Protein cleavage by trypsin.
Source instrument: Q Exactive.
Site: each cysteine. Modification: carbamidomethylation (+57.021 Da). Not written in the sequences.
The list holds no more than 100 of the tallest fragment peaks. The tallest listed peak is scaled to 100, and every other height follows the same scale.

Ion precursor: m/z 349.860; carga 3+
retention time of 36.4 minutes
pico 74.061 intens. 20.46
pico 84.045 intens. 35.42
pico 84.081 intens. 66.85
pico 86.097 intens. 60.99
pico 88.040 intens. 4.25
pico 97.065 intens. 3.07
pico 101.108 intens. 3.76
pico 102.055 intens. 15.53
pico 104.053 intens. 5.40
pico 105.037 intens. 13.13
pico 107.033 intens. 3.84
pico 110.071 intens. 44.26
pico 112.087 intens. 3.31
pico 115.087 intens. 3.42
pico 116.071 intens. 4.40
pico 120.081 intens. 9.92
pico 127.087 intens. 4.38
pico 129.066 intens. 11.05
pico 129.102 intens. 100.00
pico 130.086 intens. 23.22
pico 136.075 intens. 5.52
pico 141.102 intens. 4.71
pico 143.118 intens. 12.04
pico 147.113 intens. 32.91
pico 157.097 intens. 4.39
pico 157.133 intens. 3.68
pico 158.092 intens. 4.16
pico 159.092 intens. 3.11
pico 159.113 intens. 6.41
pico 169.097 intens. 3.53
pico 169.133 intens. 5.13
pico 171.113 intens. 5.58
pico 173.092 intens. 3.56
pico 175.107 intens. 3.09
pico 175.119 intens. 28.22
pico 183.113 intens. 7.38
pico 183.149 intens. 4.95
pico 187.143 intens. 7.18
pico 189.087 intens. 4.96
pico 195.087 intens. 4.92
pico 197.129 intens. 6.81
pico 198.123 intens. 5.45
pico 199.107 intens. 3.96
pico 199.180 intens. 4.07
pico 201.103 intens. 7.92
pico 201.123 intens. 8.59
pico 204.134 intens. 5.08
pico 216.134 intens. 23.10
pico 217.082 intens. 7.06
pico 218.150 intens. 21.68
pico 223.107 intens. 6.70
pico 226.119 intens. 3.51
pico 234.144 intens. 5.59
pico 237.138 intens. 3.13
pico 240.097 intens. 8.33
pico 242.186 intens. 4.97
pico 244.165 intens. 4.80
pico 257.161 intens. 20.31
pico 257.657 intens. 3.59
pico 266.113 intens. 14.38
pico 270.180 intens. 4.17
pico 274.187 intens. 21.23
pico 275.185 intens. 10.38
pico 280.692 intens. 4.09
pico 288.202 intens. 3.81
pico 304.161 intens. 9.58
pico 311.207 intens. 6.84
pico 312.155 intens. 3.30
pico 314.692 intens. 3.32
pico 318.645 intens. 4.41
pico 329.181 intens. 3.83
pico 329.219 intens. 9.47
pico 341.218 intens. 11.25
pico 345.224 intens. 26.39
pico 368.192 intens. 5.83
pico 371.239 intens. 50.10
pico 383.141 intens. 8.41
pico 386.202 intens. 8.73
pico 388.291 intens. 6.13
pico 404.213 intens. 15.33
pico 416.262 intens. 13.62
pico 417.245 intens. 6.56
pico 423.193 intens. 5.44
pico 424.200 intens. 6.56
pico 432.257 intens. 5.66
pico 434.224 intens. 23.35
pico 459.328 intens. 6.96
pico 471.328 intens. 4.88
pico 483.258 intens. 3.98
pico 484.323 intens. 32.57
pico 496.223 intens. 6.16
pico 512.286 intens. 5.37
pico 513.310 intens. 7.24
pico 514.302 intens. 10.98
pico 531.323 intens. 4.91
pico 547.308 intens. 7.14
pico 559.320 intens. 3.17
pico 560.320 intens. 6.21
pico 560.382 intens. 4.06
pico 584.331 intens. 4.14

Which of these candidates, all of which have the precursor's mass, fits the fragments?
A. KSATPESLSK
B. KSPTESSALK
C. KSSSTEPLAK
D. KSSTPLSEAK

D - KSSTPLSEAK.

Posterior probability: 99%
Explained peaks:
74.061: y1++
84.045: imm E-H2O
84.081: imm K-NH3
86.097: imm L/I
101.108: a1
102.055: imm E
129.102: y1-H2O
130.086: y1-NH3
147.113: y1
198.123: b2-H2O
199.107: b2-NH3
201.123: y2-NH3
216.134: b2
218.150: y2
329.181: y3-H2O
386.202: b4-H2O
404.213: b4
434.224: y4
483.258: b5-H2O
547.308: y5